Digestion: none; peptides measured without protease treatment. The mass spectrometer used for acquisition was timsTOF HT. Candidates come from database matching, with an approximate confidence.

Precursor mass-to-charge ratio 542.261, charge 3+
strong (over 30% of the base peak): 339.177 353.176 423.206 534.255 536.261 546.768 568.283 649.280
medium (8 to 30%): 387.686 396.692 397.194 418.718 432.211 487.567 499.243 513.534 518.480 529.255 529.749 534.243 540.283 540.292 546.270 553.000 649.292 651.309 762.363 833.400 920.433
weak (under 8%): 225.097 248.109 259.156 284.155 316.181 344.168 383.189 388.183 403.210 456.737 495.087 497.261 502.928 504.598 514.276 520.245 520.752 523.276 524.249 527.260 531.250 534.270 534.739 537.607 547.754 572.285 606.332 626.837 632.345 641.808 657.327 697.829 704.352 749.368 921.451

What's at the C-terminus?
Glutamate (E)

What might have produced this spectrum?
GREPGAHSALDTREE
Posterior probability: 0.99

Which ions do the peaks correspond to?
  225.097 int HS
  344.168 b7-H2O(2+)
  353.176 b7(2+)
  387.686 b8-H2O(2+)
  388.183 b8-NH3(2+)
  396.692 b8(2+)
  423.206 b4-NH3
  432.211 b9(2+)
  520.245 y9-H2O(2+)
  529.255 y9(2+)
  534.255 y4
  536.261 prec-H2O(3+)
  540.292 a6
  546.270 b11(2+)
  568.283 b6
  641.808 y12(2+)
  649.280 y5
  762.363 y6
  833.400 y7
  920.433 y8

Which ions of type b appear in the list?
b6, b7, b8, b9 and b11.

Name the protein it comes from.
Secretogranin-1 (Chgb, P16014), residues 421 to 435.